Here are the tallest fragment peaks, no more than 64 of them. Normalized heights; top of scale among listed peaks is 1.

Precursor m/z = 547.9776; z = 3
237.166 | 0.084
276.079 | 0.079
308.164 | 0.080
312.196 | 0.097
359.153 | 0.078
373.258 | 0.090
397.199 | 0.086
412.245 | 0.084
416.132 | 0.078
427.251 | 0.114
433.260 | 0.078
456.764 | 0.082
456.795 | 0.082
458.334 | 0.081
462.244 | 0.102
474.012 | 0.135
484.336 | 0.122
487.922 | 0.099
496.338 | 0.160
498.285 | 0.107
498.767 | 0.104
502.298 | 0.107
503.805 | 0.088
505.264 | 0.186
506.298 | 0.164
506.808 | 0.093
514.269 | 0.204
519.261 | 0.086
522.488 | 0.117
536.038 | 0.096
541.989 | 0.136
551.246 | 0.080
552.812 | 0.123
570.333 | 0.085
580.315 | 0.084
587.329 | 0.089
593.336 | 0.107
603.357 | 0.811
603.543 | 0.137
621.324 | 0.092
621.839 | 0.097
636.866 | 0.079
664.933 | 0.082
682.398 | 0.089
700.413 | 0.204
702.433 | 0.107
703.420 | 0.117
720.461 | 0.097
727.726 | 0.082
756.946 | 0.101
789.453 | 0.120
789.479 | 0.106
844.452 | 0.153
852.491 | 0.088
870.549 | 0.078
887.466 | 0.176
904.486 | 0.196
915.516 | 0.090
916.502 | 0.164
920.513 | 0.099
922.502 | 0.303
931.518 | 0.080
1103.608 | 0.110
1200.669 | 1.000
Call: EIAKPAKDSVTEVVR
Probability correct: 0.99
PTMs: none
Chemical formula: C71H124N20O24
Calculated monoisotopic mass: 1640.9097 Da
Bond coverage: 10 of 14
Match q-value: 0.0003
Observed mass: 1640.911 Da
Fragment assignments: y_11 at 1200.669, y_5 at 603.357, b_9-H2O at 922.502, y_13 2+ at 700.413, y_8 at 904.486, y_8-NH3 at 887.466, y_7 at 789.453, b_8 2+ at 427.251, y_10 at 1103.608, y_4 at 502.298, b_6-NH3 at 593.336, y_6 at 702.433, b_9-NH3 2+ at 462.244, y_14 2+ at 756.946, y_3 at 373.258

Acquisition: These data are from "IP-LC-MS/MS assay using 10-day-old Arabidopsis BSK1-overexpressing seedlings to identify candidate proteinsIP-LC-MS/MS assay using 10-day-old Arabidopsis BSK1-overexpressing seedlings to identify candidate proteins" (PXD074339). This sample is of Arabidopsis thaliana origin. Sample details: material: seedlings; time: 10 days; extract: anti-GFP immunoprecipitation. Proteins were cut into peptides with trypsin. The peptide ions were fragmented by CID; the mass spectrometer was timsTOF Pro.